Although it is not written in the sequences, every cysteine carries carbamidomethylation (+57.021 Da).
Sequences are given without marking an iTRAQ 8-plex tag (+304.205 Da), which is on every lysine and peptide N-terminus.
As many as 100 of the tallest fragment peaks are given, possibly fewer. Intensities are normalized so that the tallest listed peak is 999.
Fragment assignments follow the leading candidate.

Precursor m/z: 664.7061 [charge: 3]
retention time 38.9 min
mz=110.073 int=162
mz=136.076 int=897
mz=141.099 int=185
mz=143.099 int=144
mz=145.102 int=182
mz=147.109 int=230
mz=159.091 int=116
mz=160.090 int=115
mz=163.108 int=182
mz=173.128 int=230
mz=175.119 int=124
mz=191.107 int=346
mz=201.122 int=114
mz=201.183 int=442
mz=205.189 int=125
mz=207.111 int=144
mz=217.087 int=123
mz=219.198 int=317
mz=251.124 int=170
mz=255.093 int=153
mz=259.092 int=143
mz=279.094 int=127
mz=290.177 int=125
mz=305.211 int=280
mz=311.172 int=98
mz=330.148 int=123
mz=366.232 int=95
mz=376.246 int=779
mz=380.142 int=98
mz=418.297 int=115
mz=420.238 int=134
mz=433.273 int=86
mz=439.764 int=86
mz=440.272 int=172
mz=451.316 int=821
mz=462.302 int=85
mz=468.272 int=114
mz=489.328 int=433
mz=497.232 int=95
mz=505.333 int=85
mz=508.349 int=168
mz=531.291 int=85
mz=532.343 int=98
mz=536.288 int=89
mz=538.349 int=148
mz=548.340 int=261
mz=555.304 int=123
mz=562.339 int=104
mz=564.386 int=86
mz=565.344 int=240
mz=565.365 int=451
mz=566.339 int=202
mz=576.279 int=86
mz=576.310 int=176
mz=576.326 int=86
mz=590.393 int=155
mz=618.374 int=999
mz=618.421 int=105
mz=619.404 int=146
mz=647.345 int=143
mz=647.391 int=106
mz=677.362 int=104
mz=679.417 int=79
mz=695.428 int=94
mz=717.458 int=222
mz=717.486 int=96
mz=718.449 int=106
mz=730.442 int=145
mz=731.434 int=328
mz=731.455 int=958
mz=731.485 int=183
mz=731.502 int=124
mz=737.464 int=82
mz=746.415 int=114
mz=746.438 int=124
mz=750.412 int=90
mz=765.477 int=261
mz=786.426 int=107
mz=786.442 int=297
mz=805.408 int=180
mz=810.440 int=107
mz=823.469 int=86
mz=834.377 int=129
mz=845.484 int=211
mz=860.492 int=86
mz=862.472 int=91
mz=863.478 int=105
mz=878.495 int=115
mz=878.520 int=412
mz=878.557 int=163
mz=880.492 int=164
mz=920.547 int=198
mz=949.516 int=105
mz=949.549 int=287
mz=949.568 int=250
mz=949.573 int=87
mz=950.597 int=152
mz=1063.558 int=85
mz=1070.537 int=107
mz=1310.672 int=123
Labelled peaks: y1 +K = 451.316, y2 +N = 565.365, y4 +TV = 765.477, y5 +D = 880.492, b1 +A = 376.246, b2 +I = 489.328, b3 +E = 618.374, b4 +L = 731.455, b5 +F = 878.520, b6 +A = 949.568, y2-NH3 = 548.340, y3-NH3 = 647.391, y5-H2O = 862.472, y5-NH3 = 863.478, b9-H2O = 1310.672, int. YDT = 380.142, imm. Y = 136.076, intact tag = 305.211
Suggested sequence: AIELFAYDTVNK (confidence 99%)
Modified residues: only the fixed ones; Calculated monoisotopic mass: 1991.1189 Da; Precursor mass error: -11.2 ppm; Cleavages seen: 10 of 11; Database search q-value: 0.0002; Residues the ladder does not order: T9-V10

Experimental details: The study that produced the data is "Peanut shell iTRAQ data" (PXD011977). This one is from Arachis hypogaea. Digested with trypsin. Acquired on TripleTOF 5600.